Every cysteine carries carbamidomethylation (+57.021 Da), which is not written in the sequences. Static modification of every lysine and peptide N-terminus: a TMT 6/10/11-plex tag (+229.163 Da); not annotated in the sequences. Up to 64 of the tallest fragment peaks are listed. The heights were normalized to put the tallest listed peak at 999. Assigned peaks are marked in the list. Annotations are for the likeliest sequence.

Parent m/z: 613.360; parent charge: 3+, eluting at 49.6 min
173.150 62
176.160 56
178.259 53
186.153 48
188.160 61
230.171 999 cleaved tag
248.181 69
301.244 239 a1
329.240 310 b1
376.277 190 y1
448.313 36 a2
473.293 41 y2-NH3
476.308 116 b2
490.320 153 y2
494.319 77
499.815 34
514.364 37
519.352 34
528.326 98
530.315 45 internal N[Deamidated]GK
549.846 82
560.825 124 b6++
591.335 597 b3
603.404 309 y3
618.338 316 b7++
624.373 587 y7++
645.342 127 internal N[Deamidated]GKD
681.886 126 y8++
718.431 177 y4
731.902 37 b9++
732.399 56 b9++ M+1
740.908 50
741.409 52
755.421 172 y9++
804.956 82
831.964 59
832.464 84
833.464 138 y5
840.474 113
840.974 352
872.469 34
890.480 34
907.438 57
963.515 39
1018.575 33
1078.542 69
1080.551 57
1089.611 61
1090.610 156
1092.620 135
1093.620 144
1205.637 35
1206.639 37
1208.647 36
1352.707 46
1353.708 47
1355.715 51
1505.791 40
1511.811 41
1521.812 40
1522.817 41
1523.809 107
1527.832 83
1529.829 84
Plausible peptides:
#1 VFN[Deamidated]GKDDINK (98%)
Modifications: deamidation on N3
Calculated mass: 1837.0554 Da
Intensity explained: 62%
Cleavages seen: 8 of 9

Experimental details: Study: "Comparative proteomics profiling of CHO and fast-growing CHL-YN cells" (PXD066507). The sample was taken from Cricetulus griseus. Peptides were generated by digestion with trypsin. Note that the data were acquired on Orbitrap Fusion Lumos with HCD fragmentation.